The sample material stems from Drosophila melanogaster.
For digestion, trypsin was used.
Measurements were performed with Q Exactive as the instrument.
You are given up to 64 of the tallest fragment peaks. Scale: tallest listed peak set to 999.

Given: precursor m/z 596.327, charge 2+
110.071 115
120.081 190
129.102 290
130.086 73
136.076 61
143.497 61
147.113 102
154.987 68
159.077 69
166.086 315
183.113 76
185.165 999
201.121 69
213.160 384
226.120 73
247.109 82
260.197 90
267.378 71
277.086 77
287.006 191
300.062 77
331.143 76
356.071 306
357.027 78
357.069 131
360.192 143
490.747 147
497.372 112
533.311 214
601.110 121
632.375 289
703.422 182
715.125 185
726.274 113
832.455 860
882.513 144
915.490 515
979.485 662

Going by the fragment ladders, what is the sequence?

The neutral mass of the precursor (m/z 596.327, 2+) is 1190.639 Da.

With water plus a proton (19.018) as the starting point, the y ladder from the C-terminus reads:
y1 147.113: +128.095 = K
y2 260.197: +113.084 = L/I
y4 533.311: +273.114 = a gap, perhaps C(+57.02) + L/I, or S + W
y5 632.375: +99.064 = V
y6 703.422: +71.047 = A
y7 832.455: +129.033 = E
y8 979.485: +147.030 = M(+15.99)
Intact peptide (MH+) less the final y ion: 212.16 = a gap, perhaps L/I + V

Here is the b series, read from the N-terminus and starting from a proton (1.007):
b2 213.160: +212.153 = a gap, perhaps L/I + V
b3 360.192: +147.032 = M(+15.99)

That gives [gap 212.153]M(+15.99)EAV[gap 273.114]LK; these steps do not settle the rest. L is written for L/I.

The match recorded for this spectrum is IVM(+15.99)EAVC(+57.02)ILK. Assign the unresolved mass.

212.153 Da is IV, whose residues add up to 212.152.
273.114 Da is C(+57.02)I, whose residues add up to 273.115.
Total: 1190.640 Da calculated, 1190.639 Da from the precursor.

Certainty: 99%
What each peak is:
- 129.102: y1-H2O
- 130.086: y1-NH3
- 147.113: y1
- 185.165: a2
- 213.160: b2
- 247.109: internal VM(+15.99)
- 260.197: y2
- 277.086: internal M(+15.99)E
- 331.143: internal AVC(+57.02)
- 360.192: b3
- 533.311: y4
- 632.375: y5
- 703.422: y6
- 832.455: y7
- 915.490: y8-CH4SO
- 979.485: y8